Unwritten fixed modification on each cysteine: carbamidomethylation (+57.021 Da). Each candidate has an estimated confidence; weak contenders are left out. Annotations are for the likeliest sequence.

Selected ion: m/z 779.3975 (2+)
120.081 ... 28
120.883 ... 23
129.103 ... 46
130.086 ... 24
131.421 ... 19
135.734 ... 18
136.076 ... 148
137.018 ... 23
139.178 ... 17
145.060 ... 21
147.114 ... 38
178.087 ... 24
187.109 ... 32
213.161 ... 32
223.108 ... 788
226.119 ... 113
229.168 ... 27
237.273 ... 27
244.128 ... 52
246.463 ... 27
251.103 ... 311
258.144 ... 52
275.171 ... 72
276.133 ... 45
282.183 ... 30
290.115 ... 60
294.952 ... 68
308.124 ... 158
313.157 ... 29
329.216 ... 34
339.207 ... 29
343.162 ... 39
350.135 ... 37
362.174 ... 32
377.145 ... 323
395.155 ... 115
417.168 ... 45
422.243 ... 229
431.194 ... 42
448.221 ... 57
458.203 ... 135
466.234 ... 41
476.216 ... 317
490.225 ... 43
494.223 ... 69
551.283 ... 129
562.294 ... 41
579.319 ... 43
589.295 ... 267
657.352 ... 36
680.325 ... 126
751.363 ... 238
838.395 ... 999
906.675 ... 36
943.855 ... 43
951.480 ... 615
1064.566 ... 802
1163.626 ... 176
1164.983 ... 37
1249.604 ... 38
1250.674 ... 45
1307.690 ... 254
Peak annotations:
| m/z | ion |
|---|---|
| 120.081 | immonium F |
| 129.103 | y1-H2O |
| 130.086 | y1-NH3 |
| 136.076 | immonium Y |
| 145.060 | int(GS) |
| 147.114 | y1 |
| 187.109 | int(SV) |
| 213.161 | int(VL) |
| 223.108 | a2 |
| 226.119 | int(GSV-H2O) |
| 244.128 | int(GSV) |
| 251.103 | b2 |
| 258.144 | y2-NH3 |
| 275.171 | y2 |
| 276.133 | int(FQ) |
| 290.115 | b3-H2O |
| 308.124 | b3 |
| 377.145 | b4-H2O |
| 395.155 | b4 |
| 422.243 | y3 |
| 466.234 | a5 |
| 476.216 | b5-H2O |
| 494.223 | b5 |
| 551.283 | y4 |
| 589.295 | b6-H2O |
| 680.325 | y5 |
| 751.363 | y6 |
| 838.395 | y7 |
| 951.480 | y8 |
| 1064.566 | y9 |
| 1163.626 | y10 |
| 1250.674 | y11 |
| 1307.690 | y12 |
Likeliest peptide: SYGSVLLSAEEFQK, 99%
Elemental formula: C70H108N16O24; Matched intensity: 86%; Cleavages seen: 12 of 13; Precursor neutral mass: 1556.780 Da; Residues whose order the peaks leave open: S1-Y2

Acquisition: Origin (species): Homo sapiens. Enzyme: trypsin. Which fragmentation method? HCD.